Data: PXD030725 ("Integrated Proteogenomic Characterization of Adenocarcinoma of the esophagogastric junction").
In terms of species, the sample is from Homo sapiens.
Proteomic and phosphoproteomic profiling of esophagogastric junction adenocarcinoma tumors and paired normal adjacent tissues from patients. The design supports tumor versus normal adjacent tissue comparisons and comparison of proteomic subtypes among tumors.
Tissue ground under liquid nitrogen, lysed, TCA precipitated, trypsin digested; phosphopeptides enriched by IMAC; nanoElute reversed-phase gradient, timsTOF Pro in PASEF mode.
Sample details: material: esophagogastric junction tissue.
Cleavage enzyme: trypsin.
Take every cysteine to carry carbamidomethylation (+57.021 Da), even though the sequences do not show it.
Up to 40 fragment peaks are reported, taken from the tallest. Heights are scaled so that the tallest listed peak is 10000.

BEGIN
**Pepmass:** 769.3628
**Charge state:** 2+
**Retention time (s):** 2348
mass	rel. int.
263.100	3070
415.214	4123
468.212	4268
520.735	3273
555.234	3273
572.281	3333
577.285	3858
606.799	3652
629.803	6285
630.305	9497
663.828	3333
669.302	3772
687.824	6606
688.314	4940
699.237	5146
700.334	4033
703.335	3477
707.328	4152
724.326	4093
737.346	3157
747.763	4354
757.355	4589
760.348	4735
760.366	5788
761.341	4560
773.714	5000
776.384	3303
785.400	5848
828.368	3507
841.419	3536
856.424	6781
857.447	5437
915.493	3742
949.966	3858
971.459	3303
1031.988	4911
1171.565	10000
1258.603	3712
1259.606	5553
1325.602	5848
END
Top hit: GRPGSGTSGVDSLSNF, probable
Modifications: none
Calculated monoisotopic mass: 1536.7168 Da
Explained intensity: 37%
Bond coverage: 6 of 15
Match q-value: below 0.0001
Protein match: RNA-binding protein 12B (RBM12B, Q8IXT5)
Organism: Homo sapiens
Neutral mass: 1536.711 Da
Cleavage: one end was not made by the enzyme
Peaks accounted for: 263.100 is y2-NH3 | 415.214 is int VDSL | 520.735 is b12-H2O²⁺ | 577.285 is b13-H2O²⁺ | 629.803 is b14²⁺ | 630.305 is b14²⁺ M+1 | 700.334 is b8 | 757.355 is b9 | 856.424 is b10 | 971.459 is b11 | 1171.565 is b13 | 1258.603 is b14 | 1259.606 is b14 M+1